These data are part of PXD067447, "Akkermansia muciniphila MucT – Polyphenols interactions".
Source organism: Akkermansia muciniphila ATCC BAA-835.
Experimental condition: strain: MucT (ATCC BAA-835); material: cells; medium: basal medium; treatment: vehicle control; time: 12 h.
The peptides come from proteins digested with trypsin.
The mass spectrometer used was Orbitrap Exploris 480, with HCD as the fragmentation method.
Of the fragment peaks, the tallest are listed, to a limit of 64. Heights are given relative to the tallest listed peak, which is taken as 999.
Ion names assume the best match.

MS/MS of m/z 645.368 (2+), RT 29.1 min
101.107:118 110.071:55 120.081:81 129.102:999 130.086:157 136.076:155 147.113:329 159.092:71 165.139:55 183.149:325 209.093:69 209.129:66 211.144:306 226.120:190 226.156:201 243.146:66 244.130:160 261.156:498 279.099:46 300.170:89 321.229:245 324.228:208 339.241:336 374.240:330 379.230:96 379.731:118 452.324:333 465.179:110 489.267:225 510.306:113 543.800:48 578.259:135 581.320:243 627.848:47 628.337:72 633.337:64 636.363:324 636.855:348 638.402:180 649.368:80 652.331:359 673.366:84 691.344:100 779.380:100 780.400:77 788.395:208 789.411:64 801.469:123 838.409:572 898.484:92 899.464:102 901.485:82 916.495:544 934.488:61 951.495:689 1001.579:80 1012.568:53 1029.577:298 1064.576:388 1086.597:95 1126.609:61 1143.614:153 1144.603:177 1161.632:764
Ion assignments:
y(1) +K: 147.113
y(2) +N: 261.156
y(3) +I: 374.240
y(4) +D: 489.267
y(5) +Y: 652.331
y(6) +W: 838.409
y(7) +L: 951.495
y(8) +I: 1064.576
y(9) +P: 1161.632
y(9)^2+: 581.320
b(2) +KP: 226.156
b(3) +I: 339.241
b(4) +L: 452.324
b(5) +W: 638.402
b(6) +Y: 801.469
b(7) +D: 916.495
b(8) +I: 1029.577
b(9) +N: 1143.614
y(1)-H2O: 129.102
y(1)-NH3: 130.086
y(2)-H2O: 243.146
y(2)-NH3: 244.130
y(9)-NH3: 1144.603
b(2)-NH3: 209.129
b(3)-H2O: 321.229
b(7)-H2O: 898.484
b(7)-NH3: 899.464
a(1): 101.107
a(8): 1001.579
prec-H2O^2+: 636.363
prec-NH3^2+: 636.855
PI-CO internal: 183.149
PI internal: 211.144
YD internal: 279.099
LW internal: 300.170
PIL internal: 324.228
WYD internal: 465.179
PILW internal: 510.306
LWYD internal: 578.259
PILWYD internal: 788.395
imm Y: 136.076
imm W: 159.092
Top candidate: KPILWYDINK
Certainty: 0.99
Modified residues: none; Share of listed intensity explained: 87%; Bonds covered: 9 of 9; Source protein: beta-N-acetylhexosaminidase (Amuc_1032, B2UQX3); Protein positions: 325-334; Species: Akkermansia muciniphila; Neutral mass: 1288.721 Da; Residues whose order the peaks leave open: none